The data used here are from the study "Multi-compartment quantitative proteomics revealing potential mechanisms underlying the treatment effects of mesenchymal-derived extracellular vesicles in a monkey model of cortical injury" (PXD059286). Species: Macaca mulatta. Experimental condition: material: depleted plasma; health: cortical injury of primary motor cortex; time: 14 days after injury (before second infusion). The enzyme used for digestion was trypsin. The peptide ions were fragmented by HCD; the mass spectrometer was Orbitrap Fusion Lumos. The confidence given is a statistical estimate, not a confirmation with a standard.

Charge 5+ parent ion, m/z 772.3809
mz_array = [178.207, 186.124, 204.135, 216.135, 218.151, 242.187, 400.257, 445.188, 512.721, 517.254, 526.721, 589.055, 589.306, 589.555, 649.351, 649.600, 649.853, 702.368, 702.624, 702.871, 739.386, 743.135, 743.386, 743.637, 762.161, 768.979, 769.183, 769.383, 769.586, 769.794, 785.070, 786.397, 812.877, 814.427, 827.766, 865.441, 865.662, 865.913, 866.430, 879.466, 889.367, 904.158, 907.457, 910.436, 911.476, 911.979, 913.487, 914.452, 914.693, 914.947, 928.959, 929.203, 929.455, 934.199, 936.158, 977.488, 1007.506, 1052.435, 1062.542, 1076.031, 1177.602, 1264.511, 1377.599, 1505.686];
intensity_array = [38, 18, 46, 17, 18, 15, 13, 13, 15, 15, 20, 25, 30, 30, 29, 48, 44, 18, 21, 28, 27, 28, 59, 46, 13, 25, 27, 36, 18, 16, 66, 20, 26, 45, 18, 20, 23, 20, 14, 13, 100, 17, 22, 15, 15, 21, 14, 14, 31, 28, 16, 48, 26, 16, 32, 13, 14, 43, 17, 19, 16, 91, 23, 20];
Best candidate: C[Carbamidomethyl]SLRPC[Carbamidomethyl]DYPDIKHGGLYYESMRRPYFPVPVGK
Conf.: 0.90
Competing matches: none
Modified residues: carbamidomethylation on C1 and carbamidomethylation on C6; Molecular formula: C174H261N47O47S3; Precursor mass error: +1.1 ppm; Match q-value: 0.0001; Order not shown by the fragments: C1-R4, P5-D7, P9-D10, G14-Y17, Y18-V28, P29-V30, G31-K32
Marked peaks:
- 204.135: y2
- 400.257: y4
- 913.487: y15++
- 739.386: y19+++
- 785.070: y20+++
- 827.766: y21+++
- 936.158: y24+++
- 517.254: b4
- 889.367: b7
- 445.188: b7++
- 1052.435: b8
- 526.721: b8++
- 1264.511: b10
- 1377.599: b11
- 1505.686: b12
- 186.124: y2-H2O
- 812.877: b13-H2O++
- 768.979: prec-NH3^5
- 769.183: prec-NH3^5 M+1
- 769.383: prec-NH3^5 M+2
- 769.586: prec-NH3^5 M+3